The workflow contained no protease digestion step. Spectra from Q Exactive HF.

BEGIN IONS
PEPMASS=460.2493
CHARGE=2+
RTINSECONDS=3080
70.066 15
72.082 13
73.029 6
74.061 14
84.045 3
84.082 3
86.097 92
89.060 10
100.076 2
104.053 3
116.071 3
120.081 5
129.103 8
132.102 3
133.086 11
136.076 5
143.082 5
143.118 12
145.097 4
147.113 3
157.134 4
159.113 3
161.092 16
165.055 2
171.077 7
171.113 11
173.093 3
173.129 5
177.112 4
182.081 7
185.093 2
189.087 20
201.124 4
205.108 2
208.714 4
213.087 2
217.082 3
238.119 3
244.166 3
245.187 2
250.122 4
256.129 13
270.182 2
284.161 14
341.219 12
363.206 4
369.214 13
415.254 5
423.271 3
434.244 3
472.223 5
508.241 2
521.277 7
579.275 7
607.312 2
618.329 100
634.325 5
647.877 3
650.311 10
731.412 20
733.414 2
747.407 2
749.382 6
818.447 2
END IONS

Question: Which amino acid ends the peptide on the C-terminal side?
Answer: K, that is, lysine.

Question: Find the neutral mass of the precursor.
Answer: 918.484 Da = 2 × (m/z − 1.00728).

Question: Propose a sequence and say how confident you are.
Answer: TSLPSAICK
Reliability: near certain

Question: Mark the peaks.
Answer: 618.329 y6, 86.097 immonium L/I, 731.412 y7, 189.087 b2, 161.092 a2, 70.066 immonium P, 284.161 b3-H2O, 74.061 a1, 369.214 internal-LPSA, 256.129 internal-PSA, 129.103 y1-H2O, 521.277 y5, 171.077 b2-H2O, 472.223 internal-PSAIC, 173.129 internal-SL-CO, 250.122 y2, 363.206 y3, 201.124 internal-SL, 84.082 immonium K-NH3, 238.119 internal-PSA-H2O, 434.244 y4, 147.113 y1, 185.093 internal-PS, 818.447 y8

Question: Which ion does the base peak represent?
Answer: Ion: y6. m/z: 618.329. Corresponds to the last 6 residues (PSAICK), charge 1+.

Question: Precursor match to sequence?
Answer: Against the calculated m/z of 460.2495, the error is -0.4 ppm.